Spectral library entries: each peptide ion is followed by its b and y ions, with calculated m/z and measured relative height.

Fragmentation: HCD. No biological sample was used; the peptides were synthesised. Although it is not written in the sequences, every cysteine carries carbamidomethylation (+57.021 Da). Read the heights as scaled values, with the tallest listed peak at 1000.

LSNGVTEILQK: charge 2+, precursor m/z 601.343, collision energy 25
147.113/140 <y1>
201.123/270 <b2>
275.171/120 <y2>
315.166/50 <b3>
372.188/130 <b4>
388.255/150 <y3>
444.263/20 <y8(2+)>
471.256/130 <b5>
501.285/170 <y9(2+)>
501.340/100 <y4>
544.801/100 <y10(2+)>
572.304/20 <b6>
630.382/140 <y5>
701.346/30 <b7>
731.430/1000 <y6>
814.430/40 <b8>
830.498/160 <y7>
887.520/310 <y8>
927.515/20 <b9>
1001.563/330 <y9>
1055.573/20 <b10>
1088.595/170 <y10>

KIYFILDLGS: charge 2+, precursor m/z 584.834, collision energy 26
106.050/180 <y1>
163.071/230 <y2>
276.155/190 <y3>
391.182/100 <y4>
504.266/160 <y5>
552.318/110 <b4>
665.402/390 <b5>
778.486/200 <b6>
893.513/1000 <b7>
1006.597/410 <b8>
1063.619/210 <b9>

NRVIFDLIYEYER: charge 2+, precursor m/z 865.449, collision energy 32
175.119/571 <y1>
271.151/286 <b2>
467.225/286 <y3>
745.399/1000 <b6>
759.331/143 <y5>
858.483/143 <b7>
971.567/286 <b8>
985.499/857 <y7>
1247.594/286 <y9>
1263.673/286 <b10>
1360.678/286 <y10>
1459.747/143 <y11>

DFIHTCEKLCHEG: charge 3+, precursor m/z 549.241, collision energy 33
205.082/70 <y2>
263.103/710 <b2>
308.131/40 <y5(2+)>
342.141/340 <y3>
372.179/40 <y6(2+)>
376.187/60 <b3>
502.171/270 <y4>
513.246/140 <b4>
516.716/90 <y8(2+)>
567.239/430 <y9(2+)>
614.293/90 <b5>
615.255/180 <y5>
635.769/1000 <y10(2+)>
652.792/30 <b10(2+)>
692.311/310 <y11(2+)>
721.321/180 <b11(2+)>
743.350/80 <y6>
774.324/30 <b6>
872.393/40 <y7>
1032.424/80 <y8>
1133.471/120 <y9>

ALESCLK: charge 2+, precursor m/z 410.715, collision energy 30
147.113/60 <y1>
185.128/240 <b2>
260.197/100 <y2>
375.197/40 <y6(2+)>
420.228/90 <y3>
507.260/370 <y4>
636.302/1000 <y5>
749.386/110 <y6>

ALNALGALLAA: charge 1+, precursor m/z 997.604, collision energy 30
185.128/119 <b2>
274.176/34 <y3>
299.171/678 <b3>
370.208/1000 <b4>
483.293/390 <b5>
540.314/424 <b6>
611.351/915 <b7>
724.435/678 <b8>
837.519/271 <b9>

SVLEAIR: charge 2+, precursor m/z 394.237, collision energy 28
175.119/60 <y1>
187.108/250 <b2>
288.203/20 <y2>
300.192/30 <b3>
301.187/60 <y5(2+)>
359.240/200 <y3>
488.283/320 <y4>
601.367/1000 <y5>
700.435/10 <y6>

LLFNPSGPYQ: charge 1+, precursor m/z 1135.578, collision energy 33
147.076/50 <y1>
227.175/120 <b2>
310.140/80 <y2>
374.244/50 <b3>
407.193/310 <y3>
464.214/310 <y4>
488.287/70 <b4>
551.246/80 <y5>
648.299/1000 <y6>
672.372/20 <b6>
729.393/40 <b7>
762.342/80 <y7>

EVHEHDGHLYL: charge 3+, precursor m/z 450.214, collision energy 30
132.102/646 <y1>
229.118/83 <b2>
295.165/500 <y2>
366.177/83 <b3>
471.197/1000 <b8(2+)>
495.220/83 <b4>
527.739/271 <b9(2+)>
560.762/125 <y9(2+)>
609.270/42 <b10(2+)>
610.296/21 <y10(2+)>
632.279/21 <b5>
717.357/21 <y6>
747.306/42 <b6>
804.327/83 <b7>
854.416/21 <y7>
941.386/167 <b8>

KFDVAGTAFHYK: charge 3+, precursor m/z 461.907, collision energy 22
147.113/140 <y1>
224.121/60 <y3(2+)>
276.171/70 <b2>
281.155/180 <b5(2+)>
297.655/230 <y4(2+)>
309.666/80 <b6(2+)>
310.176/410 <y2>
333.174/500 <y5(2+)>
360.190/130 <b7(2+)>
383.698/460 <y6(2+)>
391.198/130 <b3>
395.708/30 <b8(2+)>
412.208/630 <y7(2+)>
447.235/460 <y3>
447.727/250 <y8(2+)>
469.243/10 <b9(2+)>
490.266/760 <b4>
497.261/190 <y9(2+)>
537.772/290 <b10(2+)>
554.775/300 <y10(2+)>
561.303/350 <b5>
594.303/1000 <y4>
618.325/500 <b6>
619.304/370 <b11(2+)>
628.309/850 <y11(2+)>
665.341/860 <y5>
719.372/250 <b7>
766.388/190 <y6>
790.409/140 <b8>
823.410/500 <y7>
894.447/140 <y8>
937.478/70 <b9>
993.515/30 <y9>

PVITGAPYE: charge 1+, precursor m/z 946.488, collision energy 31
197.128/640 <b2>
310.213/380 <b3>
311.124/170 <y2>
408.177/1000 <y3>
411.260/150 <b4>
468.282/240 <b5>
479.214/160 <y4>
539.319/560 <b6>
636.372/40 <b7>
637.283/60 <y6>
750.367/40 <y7>

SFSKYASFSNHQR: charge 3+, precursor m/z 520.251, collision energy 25
175.119/40 <y1>
220.622/50 <y3(2+)>
235.108/200 <b2>
277.643/30 <y4(2+)>
303.178/90 <y2>
321.159/80 <y5(2+)>
322.140/40 <b3>
394.694/50 <y6(2+)>
438.210/70 <y7(2+)>
440.236/90 <y3>
450.235/30 <b4>
473.728/100 <y8(2+)>
503.237/20 <b9(2+)>
554.279/110 <y4>
555.260/370 <y9(2+)>
613.298/20 <b5>
619.307/180 <y10(2+)>
628.788/40 <b11(2+)>
641.311/170 <y5>
662.823/1000 <y11(2+)>
684.335/50 <b6>
692.818/30 <b12(2+)>
736.357/30 <y12(2+)>
771.367/80 <b7>
788.380/30 <y6>
875.412/40 <y7>
918.436/30 <b8>
946.449/20 <y8>
1109.512/30 <y9>
1119.510/20 <b10>